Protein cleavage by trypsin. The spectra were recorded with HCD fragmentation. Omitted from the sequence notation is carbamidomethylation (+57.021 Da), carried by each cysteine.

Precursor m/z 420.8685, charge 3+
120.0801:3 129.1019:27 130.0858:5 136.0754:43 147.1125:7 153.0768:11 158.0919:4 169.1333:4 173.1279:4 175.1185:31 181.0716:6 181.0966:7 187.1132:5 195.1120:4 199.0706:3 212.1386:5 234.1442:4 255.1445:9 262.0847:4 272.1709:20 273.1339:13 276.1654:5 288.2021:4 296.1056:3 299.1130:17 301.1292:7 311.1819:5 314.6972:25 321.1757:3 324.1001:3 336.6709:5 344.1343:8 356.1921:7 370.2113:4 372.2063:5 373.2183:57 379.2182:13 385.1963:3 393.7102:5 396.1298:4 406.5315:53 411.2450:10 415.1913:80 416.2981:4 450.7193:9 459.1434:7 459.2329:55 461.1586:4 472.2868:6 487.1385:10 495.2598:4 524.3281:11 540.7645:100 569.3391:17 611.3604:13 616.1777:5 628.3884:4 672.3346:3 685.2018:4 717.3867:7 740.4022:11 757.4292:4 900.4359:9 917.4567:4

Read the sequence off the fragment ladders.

Precursor neutral mass is 1259.584 Da (m/z 420.8685, charge state 3+).

y series | from C-terminus | start H2O + H+ (19.018):
y1 175.1185: +156.1007 = R
y2 272.1709: +97.0524 = P
y ion 628.3884: +356.2175 = a gap, left open
y ion 757.4292: +129.0408 = E
y ion 917.4567: +160.0275 = C(+57.02)
Delta mass, final y ion to intact peptide (MH+): 343.13 = a gap, left open

From the N-terminus, the b series, with one proton (1.007) as its origin:
b1 181.0716: +180.0643 = H with the terminal +43.01
b2 344.1343: +163.0627 = Y

Partial sequence: [+43.0058]-HYCE[356.2175]PR.

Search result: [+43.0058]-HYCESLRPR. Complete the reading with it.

Gap 356.2175 -> SLR (356.217)
Whole peptide: calculated 1259.583 Da, measured 1259.584.

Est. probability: 0.99
Assigned peaks: {"540.7645": "y_8^2", "415.1913": "prec-NH3^3", "459.2329": "y_7^2", "136.0754": "imm(Y)", "175.1185": "y_1", "314.6972": "y_5^2", "272.1709": "y_2", "611.3604": "y_5-NH3", "379.2182": "y_6^2", "524.3281": "y_4-NH3", "740.4022": "y_6-NH3", "153.0768": "a_1", "411.2450": "y_3-NH3", "255.1445": "y_2-NH3", "450.7193": "y_7-NH3^2", "900.4359": "y_7-NH3", "344.1343": "b_2", "181.0716": "b_1", "370.2113": "y_6-H2O^2", "917.4567": "y_7", "628.3884": "y_5", "158.0919": "y_1-NH3", "757.4292": "y_6", "324.1001": "int(YC)", "296.1056": "int(YC-CO)"}